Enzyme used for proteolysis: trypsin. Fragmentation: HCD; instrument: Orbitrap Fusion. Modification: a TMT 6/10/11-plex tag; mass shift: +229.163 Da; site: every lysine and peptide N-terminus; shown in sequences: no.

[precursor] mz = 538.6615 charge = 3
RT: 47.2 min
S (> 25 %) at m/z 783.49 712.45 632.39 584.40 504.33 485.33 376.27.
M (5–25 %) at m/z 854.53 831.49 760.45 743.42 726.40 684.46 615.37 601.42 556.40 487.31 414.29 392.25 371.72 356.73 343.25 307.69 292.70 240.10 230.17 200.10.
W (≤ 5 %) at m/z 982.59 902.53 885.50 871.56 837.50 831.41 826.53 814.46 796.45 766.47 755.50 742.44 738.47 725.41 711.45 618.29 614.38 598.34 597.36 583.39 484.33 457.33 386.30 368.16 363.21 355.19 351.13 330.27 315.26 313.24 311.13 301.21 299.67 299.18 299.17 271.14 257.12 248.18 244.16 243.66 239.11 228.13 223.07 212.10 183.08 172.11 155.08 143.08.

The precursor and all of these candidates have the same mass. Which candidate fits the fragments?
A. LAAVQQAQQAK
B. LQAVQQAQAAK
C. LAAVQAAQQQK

Candidate C, LAAVQAAQQQK.

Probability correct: 0.99
Fragment matches: int. AA (143.08); int. QA-CO (172.11); int. QA (200.10); int. VQ (228.13); cleaved tag (230.17); y2-NH3²⁺ (244.16); int. QQ (257.12); int. QAA (271.14); int. AVQ (299.17); a1 (315.26); b1 (343.25); y1 (376.27); a2 (386.30); b2 (414.29); a3 (457.33); b3 (485.33); y2-NH3 (487.31); y2 (504.33); a4 (556.40); b4 (584.40); y3-H2O (614.38); y3-NH3 (615.37); y3 (632.39); a5 (684.46); b5 (712.45); y4-H2O (742.44); y4-NH3 (743.42); a6 (755.50); y4 (760.45); b6-NH3 (766.47); b6 (783.49); y5-NH3 (814.46); a7 (826.53); y5 (831.49); b7-NH3 (837.50); b7 (854.53); y6-NH3 (885.50); y6 (902.53); b8 (982.59)